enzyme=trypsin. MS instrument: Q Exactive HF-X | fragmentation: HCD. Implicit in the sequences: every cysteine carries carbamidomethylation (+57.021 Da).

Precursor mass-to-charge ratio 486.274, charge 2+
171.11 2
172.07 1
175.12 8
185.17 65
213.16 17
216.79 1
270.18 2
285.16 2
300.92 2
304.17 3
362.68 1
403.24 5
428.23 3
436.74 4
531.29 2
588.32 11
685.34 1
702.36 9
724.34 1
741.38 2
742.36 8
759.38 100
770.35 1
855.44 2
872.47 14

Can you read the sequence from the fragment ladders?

Precursor (2+) at m/z 486.274: neutral mass 970.533 Da.

From a start of water plus a proton (19.018), the y ions read from the C-terminal end:
y1 175.12: +156.10 = R
y2 304.17: +129.05 = E
y3 403.24: +99.07 = V
y4 531.29: +128.05 = Q
y5 588.32: +57.03 = G
y6 702.36: +114.04 = N
y7 759.38: +57.02 = G
y8 872.47: +113.09 = L/I
Delta (MH+ - last y): 99.07 = V

In the b series, reading runs from the N-terminus and begins at a proton (1.007):
b2 213.16: +212.15 = a gap consistent with L/I + V
b3 270.18: +57.02 = G

It matches VLGNGQVER, which is 970.520 Da by calculation. Telling L from I takes more than these masses.

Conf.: 0.99
Explained peaks:
| m/z | ion |
|---|---|
| 171.11 | int(LG) |
| 172.07 | int(GN) |
| 175.12 | y1 |
| 185.17 | a2 |
| 213.16 | b2 |
| 270.18 | b3 |
| 285.16 | int(LGN) |
| 304.17 | y2 |
| 403.24 | y3 |
| 428.23 | y8-NH3^2 |
| 436.74 | y8^2 |
| 531.29 | y4 |
| 588.32 | y5 |
| 685.34 | y6-NH3 |
| 702.36 | y6 |
| 741.38 | y7-H2O |
| 742.36 | y7-NH3 |
| 759.38 | y7 |
| 855.44 | y8-NH3 |
| 872.47 | y8 |